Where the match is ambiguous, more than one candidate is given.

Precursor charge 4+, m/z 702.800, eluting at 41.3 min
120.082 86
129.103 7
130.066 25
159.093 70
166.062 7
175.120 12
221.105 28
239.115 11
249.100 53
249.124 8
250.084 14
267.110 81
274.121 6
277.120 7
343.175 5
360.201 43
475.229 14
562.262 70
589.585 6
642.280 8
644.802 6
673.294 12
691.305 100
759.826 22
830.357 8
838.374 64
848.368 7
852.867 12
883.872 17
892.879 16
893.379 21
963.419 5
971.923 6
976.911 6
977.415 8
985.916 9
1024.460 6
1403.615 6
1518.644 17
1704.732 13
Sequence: EHPDEVRDKDGEFDDWFESDGQR
Match probability: 90%
Modified residues: none; Theoretical neutral mass: 2807.1695 Da; Share of listed intensity explained: 78%; From protein: Protein ERGIC-53 (LOC113500159, A0A7E5W8Y5); Species: Trichoplusia ni; Precursor neutral mass: 2807.171 Da
Annotated peaks: [(691.31, "y6"), (120.08, "imm F"), (267.11, "b2"), (159.09, "imm W"), (562.26, "y5"), (838.37, "y7"), (249.10, "b2-H2O"), (360.20, "y3"), (893.38, "b15^2 13C"), (883.87, "b15-H2O^2"), (892.88, "b15^2"), (475.23, "y4"), (673.29, "y6-H2O"), (175.12, "y1"), (239.12, "a2"), (985.92, "b16^2"), (249.12, "internal EF-CO"), (977.42, "b16-H2O^2 13C"), (277.12, "internal EF"), (1024.46, "y8"), (976.91, "b16-H2O^2"), (343.18, "y3-NH3")]

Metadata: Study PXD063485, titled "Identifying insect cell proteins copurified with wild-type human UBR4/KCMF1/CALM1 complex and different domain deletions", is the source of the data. The sample analysed here came from Trichoplusia ni. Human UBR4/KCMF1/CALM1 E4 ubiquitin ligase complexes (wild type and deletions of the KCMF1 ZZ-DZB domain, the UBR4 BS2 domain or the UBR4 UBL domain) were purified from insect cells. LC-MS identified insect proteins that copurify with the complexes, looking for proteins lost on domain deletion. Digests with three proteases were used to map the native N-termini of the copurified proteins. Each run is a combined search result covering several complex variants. The sample: strain: High Five cells; material: purified recombinant human UBR4/KCMF1/CALM1 complex with copurified insect proteins; extract: HisTrap affinity and size-exclusion purification. Digest: trypsin. Mass spectrometer Orbitrap Exploris 480, fragmentation HCD.